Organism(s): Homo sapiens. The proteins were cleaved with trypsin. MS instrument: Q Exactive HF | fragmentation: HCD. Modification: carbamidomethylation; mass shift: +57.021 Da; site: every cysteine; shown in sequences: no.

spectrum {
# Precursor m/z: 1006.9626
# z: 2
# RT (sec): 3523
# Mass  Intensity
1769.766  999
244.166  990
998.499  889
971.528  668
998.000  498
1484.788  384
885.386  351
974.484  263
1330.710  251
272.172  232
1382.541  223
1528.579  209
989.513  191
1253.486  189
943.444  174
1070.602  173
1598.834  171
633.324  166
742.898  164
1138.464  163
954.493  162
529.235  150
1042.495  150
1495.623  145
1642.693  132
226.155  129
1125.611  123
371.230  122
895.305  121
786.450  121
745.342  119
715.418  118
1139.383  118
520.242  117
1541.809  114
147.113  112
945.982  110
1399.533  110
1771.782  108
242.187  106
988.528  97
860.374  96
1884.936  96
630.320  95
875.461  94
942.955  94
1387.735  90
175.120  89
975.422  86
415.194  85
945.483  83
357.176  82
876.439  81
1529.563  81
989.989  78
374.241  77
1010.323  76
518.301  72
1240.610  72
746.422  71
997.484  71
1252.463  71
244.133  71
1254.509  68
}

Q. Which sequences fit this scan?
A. LKEFLEDYDDDRDDPK
Assignment confidence: 99%

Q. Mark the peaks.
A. 1769.766 -> b14; 244.166 -> y2; 885.386 -> b14++; 1382.541 -> y11; 1253.486 -> y10; 1138.464 -> y9; 1495.623 -> y12; 1642.693 -> y13; 226.155 -> y2-H2O; 371.230 -> b3; 745.342 -> y6; 147.113 -> y1; 242.187 -> b2; 860.374 -> y7; 630.320 -> y5; 875.461 -> b7; 518.301 -> b4